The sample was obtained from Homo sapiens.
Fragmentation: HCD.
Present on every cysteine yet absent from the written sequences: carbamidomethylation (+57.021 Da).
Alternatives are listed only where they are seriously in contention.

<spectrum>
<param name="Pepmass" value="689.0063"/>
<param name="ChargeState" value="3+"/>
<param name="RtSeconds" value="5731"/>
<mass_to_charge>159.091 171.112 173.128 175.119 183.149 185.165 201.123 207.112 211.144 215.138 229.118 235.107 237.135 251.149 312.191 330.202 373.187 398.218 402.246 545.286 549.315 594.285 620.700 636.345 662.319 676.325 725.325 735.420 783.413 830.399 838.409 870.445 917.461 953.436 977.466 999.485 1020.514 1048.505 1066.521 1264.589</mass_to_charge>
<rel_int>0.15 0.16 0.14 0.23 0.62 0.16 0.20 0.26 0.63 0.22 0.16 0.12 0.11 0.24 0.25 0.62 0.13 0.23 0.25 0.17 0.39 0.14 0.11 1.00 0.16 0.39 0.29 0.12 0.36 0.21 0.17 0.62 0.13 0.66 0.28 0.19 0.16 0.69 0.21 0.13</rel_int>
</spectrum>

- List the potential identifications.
  IDEVHMLDIESFSFLNR 0.99

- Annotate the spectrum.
  y1 (175.119), a2 (201.123), int SF-CO (207.112), b2 (229.118), int SF (235.107), int VH (237.135), y3 (402.246), y4 (549.315), b5 (594.285), y5 (636.345), b6 (725.325), y6 (783.413), b7 (838.409), y7 (870.445), b8 (953.436), y8 (999.485), b9-H2O (1048.505), b9 (1066.521), b11-H2O (1264.589)

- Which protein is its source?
  RuvB-like 2 (RUVBL2, Q9Y230), residues 298 to 314.

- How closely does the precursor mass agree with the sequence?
  Using the theoretical m/z of 689.0068, one obtains an error of -0.8 ppm.

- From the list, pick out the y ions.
  y1, y3, y4, y5, y6, y7 and y8.

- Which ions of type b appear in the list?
  b2, b5, b6, b7, b8 and b9.